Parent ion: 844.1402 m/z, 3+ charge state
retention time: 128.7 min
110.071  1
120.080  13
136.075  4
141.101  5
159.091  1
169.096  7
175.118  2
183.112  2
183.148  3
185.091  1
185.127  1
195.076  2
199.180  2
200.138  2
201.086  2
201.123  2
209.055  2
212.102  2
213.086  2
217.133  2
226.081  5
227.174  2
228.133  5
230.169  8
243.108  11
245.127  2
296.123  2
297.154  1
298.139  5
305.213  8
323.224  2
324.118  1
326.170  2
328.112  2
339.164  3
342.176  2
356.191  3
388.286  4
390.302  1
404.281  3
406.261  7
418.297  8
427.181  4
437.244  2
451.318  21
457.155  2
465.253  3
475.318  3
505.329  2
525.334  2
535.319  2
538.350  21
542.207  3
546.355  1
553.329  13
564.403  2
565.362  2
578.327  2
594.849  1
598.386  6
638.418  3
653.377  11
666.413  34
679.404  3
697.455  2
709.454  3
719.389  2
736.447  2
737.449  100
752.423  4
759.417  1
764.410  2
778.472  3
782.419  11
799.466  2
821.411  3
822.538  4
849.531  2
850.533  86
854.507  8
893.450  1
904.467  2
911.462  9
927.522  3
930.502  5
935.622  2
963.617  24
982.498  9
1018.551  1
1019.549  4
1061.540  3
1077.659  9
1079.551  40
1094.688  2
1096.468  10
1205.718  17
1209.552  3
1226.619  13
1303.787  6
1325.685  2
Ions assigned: 737.449 (b_4), 850.533 (b_5), 1079.551 (y_7), 666.413 (b_3), 963.617 (b_6), 451.318 (y_1), 538.350 (y_2), 1205.718 (b_8), 1226.619 (y_8), 120.080 (imm. F), 553.329 (b_2), 653.377 (y_3), 782.419 (y_4), 243.108 (internal NQ), 1077.659 (b_7), 982.498 (y_6), 911.462 (y_5), 305.213 (tag ion), 169.096 (internal PA), 406.261 (b_1), 298.139 (internal PAE), 228.133 (internal IN), 141.101 (internal PA-28), 822.538 (a_5), 427.181 (internal PAEE), 638.418 (a_3), 356.191 (internal INQ), 709.454 (a_4), 542.207 (internal PAEED), 1061.540 (y_7-18), 245.127 (internal FP), 342.176 (internal NQV), 935.622 (a_6), 199.180 (internal LI-28), 217.133 (internal FP-28), 525.334 (a_2), 1325.685 (y_9), 227.174 (internal LI), 535.319 (b_2-18), 200.138 (internal IN-28), 764.410 (y_4-18), 201.086 (internal AE), 893.450 (y_5-18), 185.127 (internal LA)
Top hit: (tmtpro)-TFLALINQVFPAEEDSK(tmtpro) (prob. 99%)
PTMs: a TMTpro tag on the N-terminus and a TMTpro tag on K17
Molecular formula: C104[13C]14H186N22[15N]4O34
Calculated monoisotopic mass: 2529.3976 Da
Precursor error: +0.5 ppm
Matched intensity: 76%
Cleavages seen: 16 of 16
From protein: Unconventional myosin-VI (Myo6, Q64331)
Residues: 40-56
Protein's organism: Mus musculus
Measured neutral mass: 2529.399 Da
Order taken from the database: none

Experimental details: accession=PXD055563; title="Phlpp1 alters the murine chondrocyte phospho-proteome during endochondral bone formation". Organism(s): Mus musculus. Sample details: material: chondrocytes; extract: total protein (unenriched); fraction: 11. The digesting enzyme was trypsin. MS/MS acquired on Orbitrap Fusion Lumos.